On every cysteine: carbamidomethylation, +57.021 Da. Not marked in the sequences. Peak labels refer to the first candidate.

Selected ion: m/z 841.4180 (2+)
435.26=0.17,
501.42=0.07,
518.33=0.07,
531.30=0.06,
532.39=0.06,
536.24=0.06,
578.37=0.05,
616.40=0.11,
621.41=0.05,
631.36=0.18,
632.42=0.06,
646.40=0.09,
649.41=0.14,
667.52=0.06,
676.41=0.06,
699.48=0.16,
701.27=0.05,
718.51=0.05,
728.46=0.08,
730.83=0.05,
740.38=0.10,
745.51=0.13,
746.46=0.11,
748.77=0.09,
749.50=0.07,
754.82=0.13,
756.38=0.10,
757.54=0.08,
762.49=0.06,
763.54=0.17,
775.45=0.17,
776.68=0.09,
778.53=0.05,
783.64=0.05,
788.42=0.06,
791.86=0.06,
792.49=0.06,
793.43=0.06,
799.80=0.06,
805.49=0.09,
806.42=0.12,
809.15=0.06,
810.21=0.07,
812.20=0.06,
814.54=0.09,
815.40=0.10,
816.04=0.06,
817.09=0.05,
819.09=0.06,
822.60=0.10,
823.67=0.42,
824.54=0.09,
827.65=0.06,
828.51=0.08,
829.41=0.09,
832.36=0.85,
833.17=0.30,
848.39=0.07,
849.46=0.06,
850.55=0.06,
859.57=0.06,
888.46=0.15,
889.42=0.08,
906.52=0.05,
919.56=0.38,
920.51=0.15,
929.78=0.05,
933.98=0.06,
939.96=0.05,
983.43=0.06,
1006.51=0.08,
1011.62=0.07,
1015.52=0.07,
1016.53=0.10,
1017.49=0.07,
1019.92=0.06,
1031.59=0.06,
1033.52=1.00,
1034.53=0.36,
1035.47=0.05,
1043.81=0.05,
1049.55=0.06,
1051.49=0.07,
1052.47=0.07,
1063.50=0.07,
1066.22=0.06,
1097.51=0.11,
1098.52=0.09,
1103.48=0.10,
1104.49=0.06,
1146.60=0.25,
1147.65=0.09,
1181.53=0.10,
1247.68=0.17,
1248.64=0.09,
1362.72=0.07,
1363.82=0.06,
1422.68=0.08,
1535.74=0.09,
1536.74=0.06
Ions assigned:
  501.42 y4+
  616.40 y5+
  745.51 y6+
  919.56 y8+
  1033.52 y9+
  1146.60 y10+
  1247.68 y11+
  1362.72 y12+
  435.26 b4+
  536.24 b5+
  649.41 b6+
  850.55 b8+
  1181.53 b11+
  1422.68 b13+
  1535.74 b14+
  728.46 y6-NH3+
  814.54 y7-H2O+
  1015.52 y9-H2O+
  1016.53 y9-NH3+
  518.33 b5-H2O+
  631.36 b6-H2O+
  1049.55 b10-NH3+
  621.41 a6+
  763.54 y13++ or b7+
  632.42 b6-H2O+ 13C
  920.51 y8+ 13C
  1017.49 y9-NH3+ 13C
  1034.53 y9+ 13C
  1147.65 y10+ 13C
  1248.64 y11+ 13C
  1363.82 y12+ 13C
  1536.74 b14+ 13C
ID: VGYDTINSSEDQILK (almost certain)
Modifications: none
Molecular formula: C72H116N18O28
Precursor error: +0.5 ppm
Bonds covered: 11 of 14
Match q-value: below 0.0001
Neutral mass: 1680.821 Da
Order taken from the database: V1-Y3, Q12-I13

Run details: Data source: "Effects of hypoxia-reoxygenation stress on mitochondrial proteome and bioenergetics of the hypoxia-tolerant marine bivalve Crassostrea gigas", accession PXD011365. organism=Magallana gigas. Conditions of this sample: material: gill mitochondria; extract: phosphoprotein-enriched mitochondrial proteins. The proteins were cleaved with trypsin. Fragment tolerance: 0.5 m/z.